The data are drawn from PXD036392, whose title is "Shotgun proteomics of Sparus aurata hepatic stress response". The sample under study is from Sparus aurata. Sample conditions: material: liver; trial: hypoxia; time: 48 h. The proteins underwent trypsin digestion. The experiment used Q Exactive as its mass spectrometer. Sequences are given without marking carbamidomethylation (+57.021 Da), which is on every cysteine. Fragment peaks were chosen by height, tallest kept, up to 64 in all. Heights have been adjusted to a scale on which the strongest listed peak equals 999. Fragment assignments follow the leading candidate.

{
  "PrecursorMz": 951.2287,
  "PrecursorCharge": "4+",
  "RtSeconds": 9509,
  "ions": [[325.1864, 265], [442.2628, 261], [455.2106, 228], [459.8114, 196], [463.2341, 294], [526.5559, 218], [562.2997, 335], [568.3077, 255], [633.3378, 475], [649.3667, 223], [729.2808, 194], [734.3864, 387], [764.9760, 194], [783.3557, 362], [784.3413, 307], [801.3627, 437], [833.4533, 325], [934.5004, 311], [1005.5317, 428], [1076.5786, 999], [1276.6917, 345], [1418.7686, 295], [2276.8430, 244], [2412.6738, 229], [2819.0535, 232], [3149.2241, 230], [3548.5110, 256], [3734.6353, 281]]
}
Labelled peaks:
| m/z | ion |
|---|---|
| 455.2106 | int EPEV |
| 463.2341 | y4 |
| 562.2997 | y5 |
| 633.3378 | y6 |
| 734.3864 | y7 |
| 783.3557 | b7-H2O |
| 784.3413 | b7-NH3 |
| 801.3627 | b7 |
| 833.4533 | y8 |
| 934.5004 | y9 |
| 1005.5317 | y10 |
| 1076.5786 | y11 |
| 1276.6917 | y13 |
| 1418.7686 | y15 |
Likeliest peptide: EEEVTNVESEPEVEVAATVAATVAATVAATVTAVNMAK (0.90)
Molecular formula: C161H269N41O62S; Precursor error: -0.5 ppm; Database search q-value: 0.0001; Protein: Eukaryotic translation initiation factor 4 gamma, 1a (EIF4G1, A0A671UT41); Observed mass: 3800.886 Da